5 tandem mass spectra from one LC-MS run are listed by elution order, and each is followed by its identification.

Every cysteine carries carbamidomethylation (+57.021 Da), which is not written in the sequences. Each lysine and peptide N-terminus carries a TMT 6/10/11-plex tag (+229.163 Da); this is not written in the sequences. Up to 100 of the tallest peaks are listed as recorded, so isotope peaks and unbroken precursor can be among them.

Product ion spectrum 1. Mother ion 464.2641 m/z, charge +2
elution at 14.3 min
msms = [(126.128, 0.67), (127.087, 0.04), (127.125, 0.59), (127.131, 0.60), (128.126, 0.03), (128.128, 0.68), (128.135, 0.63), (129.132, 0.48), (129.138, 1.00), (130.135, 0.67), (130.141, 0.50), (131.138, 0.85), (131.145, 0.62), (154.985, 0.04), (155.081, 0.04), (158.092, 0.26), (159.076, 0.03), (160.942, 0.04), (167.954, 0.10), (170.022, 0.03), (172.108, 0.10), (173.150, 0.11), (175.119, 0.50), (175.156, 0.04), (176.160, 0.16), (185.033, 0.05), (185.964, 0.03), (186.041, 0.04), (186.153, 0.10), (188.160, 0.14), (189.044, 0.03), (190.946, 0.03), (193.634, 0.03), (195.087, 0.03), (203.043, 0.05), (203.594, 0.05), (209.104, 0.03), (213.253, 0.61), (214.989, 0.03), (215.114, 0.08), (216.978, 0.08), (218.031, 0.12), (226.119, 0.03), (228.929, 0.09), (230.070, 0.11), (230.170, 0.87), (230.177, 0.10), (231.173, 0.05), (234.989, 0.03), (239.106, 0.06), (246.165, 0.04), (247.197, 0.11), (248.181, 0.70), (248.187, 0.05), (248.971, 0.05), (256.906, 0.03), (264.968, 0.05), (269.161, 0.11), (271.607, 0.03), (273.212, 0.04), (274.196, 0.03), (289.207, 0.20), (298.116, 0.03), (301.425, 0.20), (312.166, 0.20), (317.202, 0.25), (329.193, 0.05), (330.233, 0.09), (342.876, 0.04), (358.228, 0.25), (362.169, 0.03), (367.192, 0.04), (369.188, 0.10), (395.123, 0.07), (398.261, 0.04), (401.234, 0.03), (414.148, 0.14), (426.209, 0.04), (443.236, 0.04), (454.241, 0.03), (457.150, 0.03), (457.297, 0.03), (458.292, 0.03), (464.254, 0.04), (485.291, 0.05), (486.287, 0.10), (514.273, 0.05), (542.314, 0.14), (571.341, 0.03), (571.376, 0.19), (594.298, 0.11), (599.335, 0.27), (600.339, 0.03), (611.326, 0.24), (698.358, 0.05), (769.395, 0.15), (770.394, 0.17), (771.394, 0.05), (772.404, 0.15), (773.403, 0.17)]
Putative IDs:
* SPAGGPGR: 0.99
PTMs: only the fixed ones
Molecular formula: C36[13C]4H67N12[15N]O12
Precursor neutral mass: 926.514 Da
Fragment matches:
mz,ion
129.138,reporter
230.170,whole tag
131.138,reporter
128.128,reporter
126.128,reporter
130.135,reporter
128.135,reporter
131.145,reporter
127.131,reporter
127.125,reporter
130.141,reporter
175.119,y1
129.132,reporter
599.335,b5
158.092,y1-17
317.202,b1
611.326,y7
312.166,y3-17
289.207,a1
542.314,b4
594.298,y7-17
369.188,y4-17
215.114,y2-17
231.173,whole tag M+1
329.193,y3
485.291,b3
514.273,y6
443.236,y5
426.209,y5-17
128.126,reporter
226.119,PAG internal
600.339,b5 M+1
571.341,a5
457.297,a3

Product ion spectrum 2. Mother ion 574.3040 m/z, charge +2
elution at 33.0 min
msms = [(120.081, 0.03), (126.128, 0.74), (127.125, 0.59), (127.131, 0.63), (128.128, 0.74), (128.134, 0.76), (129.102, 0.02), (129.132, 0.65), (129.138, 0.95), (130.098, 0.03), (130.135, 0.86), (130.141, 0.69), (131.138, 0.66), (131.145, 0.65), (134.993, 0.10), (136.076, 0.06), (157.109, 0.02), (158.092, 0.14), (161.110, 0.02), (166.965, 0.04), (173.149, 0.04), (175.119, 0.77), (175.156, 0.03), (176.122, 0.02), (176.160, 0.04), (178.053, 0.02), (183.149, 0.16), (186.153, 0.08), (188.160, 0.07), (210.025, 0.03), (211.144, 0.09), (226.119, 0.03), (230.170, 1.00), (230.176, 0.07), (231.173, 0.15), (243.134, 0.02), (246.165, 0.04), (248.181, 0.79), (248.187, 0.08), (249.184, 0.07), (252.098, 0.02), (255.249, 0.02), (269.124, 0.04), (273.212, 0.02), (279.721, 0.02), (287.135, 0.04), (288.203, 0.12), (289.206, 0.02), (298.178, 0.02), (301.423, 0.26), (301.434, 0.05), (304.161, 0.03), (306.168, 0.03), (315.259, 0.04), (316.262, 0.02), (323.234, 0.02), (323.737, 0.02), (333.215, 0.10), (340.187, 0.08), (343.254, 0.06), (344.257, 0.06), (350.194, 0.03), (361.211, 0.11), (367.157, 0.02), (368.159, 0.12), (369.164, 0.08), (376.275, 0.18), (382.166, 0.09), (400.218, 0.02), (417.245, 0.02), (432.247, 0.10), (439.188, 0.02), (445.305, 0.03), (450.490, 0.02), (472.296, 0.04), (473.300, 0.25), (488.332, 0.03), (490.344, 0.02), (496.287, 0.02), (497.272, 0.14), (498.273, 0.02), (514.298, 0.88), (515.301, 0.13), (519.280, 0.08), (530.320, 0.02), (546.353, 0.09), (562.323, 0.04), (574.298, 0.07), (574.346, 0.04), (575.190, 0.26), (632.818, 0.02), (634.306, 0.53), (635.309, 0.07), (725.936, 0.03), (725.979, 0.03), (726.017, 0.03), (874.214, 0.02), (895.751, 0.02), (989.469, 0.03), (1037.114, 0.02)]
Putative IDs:
* MASDPLER: 0.99
PTMs: only the fixed ones
Molecular formula: C45[13C]4H83N12[15N]O16S
Precursor neutral mass: 1146.593 Da
Fragment matches:
mz,ion
230.170,whole tag
129.138,reporter
514.298,y4
130.135,reporter
175.119,y1
128.134,reporter
126.128,reporter
128.128,reporter
130.141,reporter
131.138,reporter
131.145,reporter
129.132,reporter
127.131,reporter
127.125,reporter
634.306,b4
231.173,whole tag M+1
158.092,y1-17
497.272,y4-17
515.301,y4 M+1
361.211,b1
333.215,a1
432.247,b2
519.280,b3
340.187,PLE internal
574.298,prec(2+)
635.309,b4 M+1
287.135,y2-17
304.161,y2
400.218,y3-17
498.273,y4-17 M+1
157.109,y1-18
176.122,y1 M+1
496.287,y4-18
417.245,y3

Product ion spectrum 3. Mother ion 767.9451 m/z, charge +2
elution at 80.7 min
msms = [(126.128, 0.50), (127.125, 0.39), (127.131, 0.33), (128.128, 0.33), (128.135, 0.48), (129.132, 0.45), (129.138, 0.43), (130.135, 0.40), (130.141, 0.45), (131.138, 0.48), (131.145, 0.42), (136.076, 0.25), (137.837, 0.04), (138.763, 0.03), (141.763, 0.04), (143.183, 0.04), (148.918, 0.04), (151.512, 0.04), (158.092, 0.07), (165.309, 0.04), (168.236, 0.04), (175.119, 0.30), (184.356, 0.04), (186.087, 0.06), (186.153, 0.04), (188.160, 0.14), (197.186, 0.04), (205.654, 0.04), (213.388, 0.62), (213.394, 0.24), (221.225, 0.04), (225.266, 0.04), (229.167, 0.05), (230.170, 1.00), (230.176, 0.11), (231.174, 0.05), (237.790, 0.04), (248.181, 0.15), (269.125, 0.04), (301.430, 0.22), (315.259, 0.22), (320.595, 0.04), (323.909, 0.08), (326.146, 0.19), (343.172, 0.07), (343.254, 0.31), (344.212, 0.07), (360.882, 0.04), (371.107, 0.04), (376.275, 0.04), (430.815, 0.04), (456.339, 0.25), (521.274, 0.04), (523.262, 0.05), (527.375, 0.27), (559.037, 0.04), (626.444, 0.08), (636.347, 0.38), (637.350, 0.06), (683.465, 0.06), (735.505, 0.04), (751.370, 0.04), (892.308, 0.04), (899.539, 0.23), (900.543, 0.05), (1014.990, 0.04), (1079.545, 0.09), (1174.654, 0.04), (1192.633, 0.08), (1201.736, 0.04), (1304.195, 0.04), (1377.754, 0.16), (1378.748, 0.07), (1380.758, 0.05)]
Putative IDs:
* LLAVGTDLYGQR: 0.99
PTMs: only the fixed ones
Molecular formula: C66[13C]4H116N17[15N]O20
Precursor neutral mass: 1533.876 Da
Fragment matches:
mz,ion
230.170,whole tag
126.128,reporter
128.135,reporter
131.138,reporter
130.141,reporter
129.132,reporter
129.138,reporter
131.145,reporter
130.135,reporter
127.125,reporter
636.347,y5
127.131,reporter
128.128,reporter
343.254,b1
175.119,y1
527.375,b3
136.076,imm Y
456.339,b2
899.539,b7
315.259,a1
1079.545,y10
626.444,b4
1192.633,y11
343.172,y3-17
158.092,y1-17
683.465,b5
637.350,y5 M+1
523.262,y4
231.174,whole tag M+1
900.543,b7 M+1
751.370,y6

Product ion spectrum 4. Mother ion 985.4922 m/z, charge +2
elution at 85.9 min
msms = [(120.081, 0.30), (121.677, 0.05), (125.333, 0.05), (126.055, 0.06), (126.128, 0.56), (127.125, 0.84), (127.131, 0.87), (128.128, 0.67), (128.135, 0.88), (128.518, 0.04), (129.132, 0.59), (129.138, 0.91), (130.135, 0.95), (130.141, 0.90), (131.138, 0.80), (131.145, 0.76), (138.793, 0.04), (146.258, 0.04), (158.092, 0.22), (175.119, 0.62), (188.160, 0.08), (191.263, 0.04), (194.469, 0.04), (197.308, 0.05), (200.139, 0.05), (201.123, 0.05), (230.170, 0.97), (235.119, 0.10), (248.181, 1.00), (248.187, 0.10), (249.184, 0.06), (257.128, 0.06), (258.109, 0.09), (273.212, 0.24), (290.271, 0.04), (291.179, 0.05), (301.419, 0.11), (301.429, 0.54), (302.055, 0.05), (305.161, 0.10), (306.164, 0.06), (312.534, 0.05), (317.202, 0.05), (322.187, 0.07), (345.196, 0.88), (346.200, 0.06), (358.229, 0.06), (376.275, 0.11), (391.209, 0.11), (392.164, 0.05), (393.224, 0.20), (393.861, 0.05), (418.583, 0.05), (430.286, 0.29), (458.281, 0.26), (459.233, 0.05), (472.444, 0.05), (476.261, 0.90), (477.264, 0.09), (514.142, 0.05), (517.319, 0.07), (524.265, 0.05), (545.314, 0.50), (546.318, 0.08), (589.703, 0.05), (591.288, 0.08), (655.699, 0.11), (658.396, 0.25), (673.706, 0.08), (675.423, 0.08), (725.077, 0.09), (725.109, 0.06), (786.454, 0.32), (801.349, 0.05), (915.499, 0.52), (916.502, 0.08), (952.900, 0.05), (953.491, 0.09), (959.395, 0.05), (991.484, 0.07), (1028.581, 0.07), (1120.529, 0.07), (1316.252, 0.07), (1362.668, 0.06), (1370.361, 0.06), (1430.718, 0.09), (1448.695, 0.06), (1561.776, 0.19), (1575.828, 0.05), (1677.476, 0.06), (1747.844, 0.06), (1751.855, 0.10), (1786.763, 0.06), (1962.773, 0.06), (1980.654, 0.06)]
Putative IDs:
* DLSLQEISAEDM(ox)AFR: 0.99
PTMs: oxidation on M12
Molecular formula: C81[13C]4H137N20[15N]O30S
Precursor neutral mass: 1968.970 Da
Fragment matches:
mz,ion
230.170,whole tag
130.135,reporter
129.138,reporter
130.141,reporter
476.261,y4-64
128.135,reporter
345.196,b1
127.131,reporter
127.125,reporter
131.138,reporter
131.145,reporter
128.128,reporter
175.119,y1
129.132,reporter
126.128,reporter
915.499,b6
545.314,b3
786.454,b5
120.081,imm F
430.286,a2
458.281,b2
658.396,b4
158.092,y1-17
393.224,y3
1561.776,y14-64
305.161,y2-17
953.491,prec-64(2+)
477.264,y4-64 M+1
1430.718,b11
591.288,y5-64
546.318,b3 M+1
916.502,b6 M+1
322.187,y2
517.319,a3
1120.529,y10-64
991.484,y9-64
1028.581,b7
1448.695,y13-64
346.200,b1 M+1
317.202,a1

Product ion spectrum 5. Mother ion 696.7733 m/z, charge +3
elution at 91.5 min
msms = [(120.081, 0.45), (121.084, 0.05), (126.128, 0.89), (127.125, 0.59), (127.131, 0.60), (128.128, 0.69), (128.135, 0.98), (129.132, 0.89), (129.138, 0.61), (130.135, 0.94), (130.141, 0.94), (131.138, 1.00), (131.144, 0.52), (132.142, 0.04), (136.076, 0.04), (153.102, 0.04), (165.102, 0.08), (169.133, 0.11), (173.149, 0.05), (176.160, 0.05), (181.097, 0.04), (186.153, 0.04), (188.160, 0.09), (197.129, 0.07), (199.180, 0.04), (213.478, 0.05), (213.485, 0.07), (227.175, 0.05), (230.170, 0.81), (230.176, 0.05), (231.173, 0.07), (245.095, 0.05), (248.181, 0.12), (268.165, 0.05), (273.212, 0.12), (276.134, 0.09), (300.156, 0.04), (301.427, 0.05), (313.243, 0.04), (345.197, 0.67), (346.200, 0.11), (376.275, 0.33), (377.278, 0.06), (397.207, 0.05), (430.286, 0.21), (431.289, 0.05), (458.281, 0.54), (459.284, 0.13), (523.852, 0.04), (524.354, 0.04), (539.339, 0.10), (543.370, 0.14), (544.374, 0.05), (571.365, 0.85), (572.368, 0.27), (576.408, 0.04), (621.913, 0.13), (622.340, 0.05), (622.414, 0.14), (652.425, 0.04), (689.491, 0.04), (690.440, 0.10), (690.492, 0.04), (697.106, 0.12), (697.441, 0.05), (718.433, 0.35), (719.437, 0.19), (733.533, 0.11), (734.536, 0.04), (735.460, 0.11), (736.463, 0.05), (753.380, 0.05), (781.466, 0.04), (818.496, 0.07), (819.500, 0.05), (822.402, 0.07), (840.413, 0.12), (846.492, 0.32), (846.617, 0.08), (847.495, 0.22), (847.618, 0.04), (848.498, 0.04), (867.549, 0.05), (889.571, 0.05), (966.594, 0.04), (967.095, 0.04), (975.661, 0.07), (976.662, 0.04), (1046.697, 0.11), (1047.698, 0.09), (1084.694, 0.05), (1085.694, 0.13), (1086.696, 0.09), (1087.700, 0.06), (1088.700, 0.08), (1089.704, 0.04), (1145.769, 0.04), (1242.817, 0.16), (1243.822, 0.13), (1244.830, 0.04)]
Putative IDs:
* DLLFQPVAELKK: 0.99
PTMs: only the fixed ones
Molecular formula: C90[13C]12H169N18[15N]3O24
Precursor neutral mass: 2087.298 Da
Fragment matches:
mz,ion
131.138,reporter
128.135,reporter
130.135,reporter
130.141,reporter
129.132,reporter
126.128,reporter
571.365,b3
230.170,whole tag
128.128,reporter
345.197,b1
129.138,reporter
127.131,reporter
127.125,reporter
458.281,b2
131.144,reporter
120.081,imm F
718.433,b4
376.275,y1
846.492,b5
572.368,b3 M+1
847.495,b5 M+1
430.286,a2
719.437,b4 M+1
1242.817,y7
543.370,a3
622.414,y7(2+) M+1
459.284,b2 M+1
1243.822,y7 M+1
621.913,y7(2+)
346.200,b1 M+1
169.133,PV-28 internal
1046.697,y5
733.533,y2
690.440,a4
276.134,FQ internal
1047.698,y5 M+1
846.617,y3
818.496,a5
231.173,whole tag M+1
197.129,PV internal
975.661,y4
377.278,y1 M+1
227.175,LL internal
397.207,PVAE internal
819.500,a5 M+1
268.165,PVA internal
431.289,a2 M+1
867.549,PVAELK internal
121.084,imm F M+1
544.374,a3 M+1
734.536,y2 M+1
199.180,LL-28 internal
300.156,VAE internal
132.142,reporter M+1
524.354,y5(2+) M+1
1145.769,y6
847.618,y3 M+1
976.662,y4 M+1
1244.830,y7 M+2
848.498,b5 M+2
523.852,y5(2+)

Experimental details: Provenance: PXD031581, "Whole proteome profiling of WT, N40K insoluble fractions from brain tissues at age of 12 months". The sample comes from Mus musculus. Sample details: run type: fraction series; material: hippocampus; time: 12 months of age; extract: RIPA-insoluble fraction (8 M urea, 2% SDS); tmt mix: wild type and N40K transgenic; fraction: 29. For digestion, trypsin was used. The peptide ions were fragmented by HCD; the mass spectrometer was Q Exactive HF.